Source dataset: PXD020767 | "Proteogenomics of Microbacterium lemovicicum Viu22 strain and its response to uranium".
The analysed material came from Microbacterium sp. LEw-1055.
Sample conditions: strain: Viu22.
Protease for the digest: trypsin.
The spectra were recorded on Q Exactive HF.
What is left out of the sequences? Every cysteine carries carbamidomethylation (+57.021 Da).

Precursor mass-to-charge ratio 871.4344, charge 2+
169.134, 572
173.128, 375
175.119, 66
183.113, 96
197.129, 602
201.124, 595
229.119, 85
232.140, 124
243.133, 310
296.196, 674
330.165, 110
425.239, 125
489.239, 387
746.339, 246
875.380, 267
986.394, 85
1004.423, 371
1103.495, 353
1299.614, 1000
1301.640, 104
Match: LSLEPVVEEAADQEGR
Confidence: 99%
Runners-up: none in contention
Mods: none
Formula: C73H120N20O29
Share of listed intensity explained: 97%
Residues whose order the peaks leave open: L1-S2, L3-E4, P5-V6, A10-D12, Q13-E14
Fragment assignments:
169.134, 572 (internal PV-CO)
173.128, 375 (a2)
175.119, 66 (y1)
183.113, 96 (b2-H2O)
197.129, 602 (internal PV)
201.124, 595 (b2)
229.119, 85 (internal VE)
232.140, 124 (y2)
243.133, 310 (internal LE)
296.196, 674 (b3-H2O)
330.165, 110 (internal SLE)
425.239, 125 (b4-H2O)
489.239, 387 (y4)
746.339, 246 (y7)
875.380, 267 (y8)
986.394, 85 (unknown)
1004.423, 371 (y9)
1103.495, 353 (y10)
1299.614, 1000 (y12)
1301.640, 104 (unknown)